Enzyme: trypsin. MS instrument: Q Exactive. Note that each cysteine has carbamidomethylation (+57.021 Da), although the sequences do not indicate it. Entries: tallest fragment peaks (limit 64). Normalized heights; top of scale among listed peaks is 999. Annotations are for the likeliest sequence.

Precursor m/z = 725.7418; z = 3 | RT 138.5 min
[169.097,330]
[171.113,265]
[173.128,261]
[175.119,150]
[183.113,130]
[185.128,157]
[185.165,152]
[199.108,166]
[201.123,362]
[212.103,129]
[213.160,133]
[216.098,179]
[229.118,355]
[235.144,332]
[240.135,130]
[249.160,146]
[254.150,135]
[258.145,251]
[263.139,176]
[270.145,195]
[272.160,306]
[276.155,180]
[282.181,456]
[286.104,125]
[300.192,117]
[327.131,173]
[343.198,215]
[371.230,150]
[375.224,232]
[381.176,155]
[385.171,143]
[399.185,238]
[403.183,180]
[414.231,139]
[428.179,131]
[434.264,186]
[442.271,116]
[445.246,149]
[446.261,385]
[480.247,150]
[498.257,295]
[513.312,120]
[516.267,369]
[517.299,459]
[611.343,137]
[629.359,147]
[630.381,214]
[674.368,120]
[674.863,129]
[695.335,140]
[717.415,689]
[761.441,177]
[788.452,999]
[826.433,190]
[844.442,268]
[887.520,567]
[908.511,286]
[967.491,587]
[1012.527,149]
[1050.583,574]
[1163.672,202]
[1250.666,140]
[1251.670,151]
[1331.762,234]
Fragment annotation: 276.155 y2, 375.224 y3, 446.261 y4, 517.299 y5, 630.381 y6, 717.415 y7, 788.452 y8, 887.520 y9, 1050.583 y10, 1163.672 y11, 1331.762 y13, 229.118 b2, 516.267 b5, 844.442 b8, 1012.527 b10, 258.145 y2-H2O, 399.185 b4-H2O, 498.257 b5-H2O, 611.343 b6-H2O, 826.433 b8-H2O, 201.123 a2, 169.097 internal PA, 171.113 internal VA, 185.128 internal AI, 185.165 internal VI-CO, 213.160 internal VI, 216.098 internal SQ, 235.144 internal YV-CO, 254.150 internal ASL-H2O, 263.139 internal YV, 272.160 internal ASL, 282.181 internal PAI, 300.192 internal VIS, 343.198 internal ASLA, 371.230 internal VASL, 403.183 internal DSTV, 445.246 internal PAIY
Best candidate: LDSTVISQPAIYVASLAAVEK
Est. probability: 0.99
Modifications: none | Matched intensity: 70% | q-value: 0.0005 | Measured neutral mass: 2174.204 Da | Order not shown by the fragments: L1-D2, S3-V5, I6-Q8, P9-A10, E20-K21